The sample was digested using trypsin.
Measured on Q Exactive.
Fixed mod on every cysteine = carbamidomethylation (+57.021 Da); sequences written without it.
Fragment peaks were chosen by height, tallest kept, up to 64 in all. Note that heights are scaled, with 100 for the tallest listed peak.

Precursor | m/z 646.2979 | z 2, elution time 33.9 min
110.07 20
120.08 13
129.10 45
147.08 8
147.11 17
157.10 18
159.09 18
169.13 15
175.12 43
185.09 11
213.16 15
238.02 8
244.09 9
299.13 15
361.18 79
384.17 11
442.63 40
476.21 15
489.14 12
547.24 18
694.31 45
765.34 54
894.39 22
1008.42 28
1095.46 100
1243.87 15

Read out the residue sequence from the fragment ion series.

The neutral mass of the precursor (m/z 646.2979, 2+) is 1290.581 Da.

The y series is read from the C-terminus and starts from water plus a proton (19.018):
y1 175.12: +156.10 = R
y 361.18: +186.06 = a gap, perhaps W, or A + D, or E + G
y 476.21: +115.03 = D
y 547.24: +71.03 = A
y 694.31: +147.07 = F
y 765.34: +71.03 = A
y 894.39: +129.05 = E
y 1008.42: +114.03 = N
y 1095.46: +87.04 = S
Interval from the last y ion to the full peptide (MH+): 196.13 = a gap, perhaps P + V

The steps fix [196.13 Da]SNEAFAD[186.06 Da]R, where a mass stands for residues that they leave open.

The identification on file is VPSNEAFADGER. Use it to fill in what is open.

- VP: calculated 196.121, observed 196.13
- GE: calculated 186.064, observed 186.06
Total: 1290.584 Da calculated, 1290.581 Da from the precursor.

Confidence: high, 99%
Annotation:
m/z 175.12: y1
m/z 361.18: y3
m/z 476.21: y4
m/z 547.24: y5
m/z 694.31: y6
m/z 765.34: y7
m/z 894.39: y8
m/z 1008.42: y9
m/z 1095.46: y10
m/z 169.13: a2
m/z 157.10: internal PS-CO
m/z 185.09: internal PS
m/z 244.09: internal NE
m/z 299.13: internal PSN
m/z 120.08: Imm-F